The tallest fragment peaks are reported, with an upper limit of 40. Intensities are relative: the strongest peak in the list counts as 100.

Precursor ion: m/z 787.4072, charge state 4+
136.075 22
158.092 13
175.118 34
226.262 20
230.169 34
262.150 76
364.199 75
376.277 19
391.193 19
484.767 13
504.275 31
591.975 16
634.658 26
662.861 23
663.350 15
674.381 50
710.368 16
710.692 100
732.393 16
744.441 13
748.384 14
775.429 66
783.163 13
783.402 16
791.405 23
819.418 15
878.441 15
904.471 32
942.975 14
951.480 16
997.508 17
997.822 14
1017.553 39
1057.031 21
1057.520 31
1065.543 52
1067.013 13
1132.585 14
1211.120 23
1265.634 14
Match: (tmt)-ERPDLQLQDRYEEIDLETGILESR
Assignment confidence: 99%
Molecular formula: C132[13C]4H221N36[15N]O48
Theoretical neutral mass: 3145.6094 Da
Precursor error: -3.1 ppm
Cleavages seen: 14 of 23
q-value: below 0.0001
Precursor neutral mass: 3145.600 Da
Order not shown by the fragments: E1-D4, L5-Q6, L7-D9, R10-E13
Ions assigned: 175.12: y1; 262.15: y2; 391.19: y3; 504.28: y4; 674.38: y6; 775.43: y7; 904.47: y8; 1017.55: y9; 1132.59: y10; 364.20: b4(2+); 484.77: b6(2+); 662.86: b9(2+); 951.48: b13(2+); 634.66: b13(3+); 1065.54: b15(2+); 710.69: b15(3+); 748.38: b16(3+); 791.41: b17(3+); 1265.63: b19(2+); 158.09: y1-NH3; 710.37: b4-NH3; 732.39: b10-NH3(2+); 878.44: b12-NH3(2+); 942.98: b13-NH3(2+); 1057.03: b15-NH3(2+); 136.08: imm. Y; 230.17: whole tag

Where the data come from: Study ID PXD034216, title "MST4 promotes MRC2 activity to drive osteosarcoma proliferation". Species: Homo sapiens. Conditions of this sample: strain: SaOS-2; material: osteosarcoma cells; tmt mix: MST4 overexpression and empty vector control, three replicates each. Protein cleavage by trypsin. Fragment spectra were generated by HCD and measured on Orbitrap Fusion.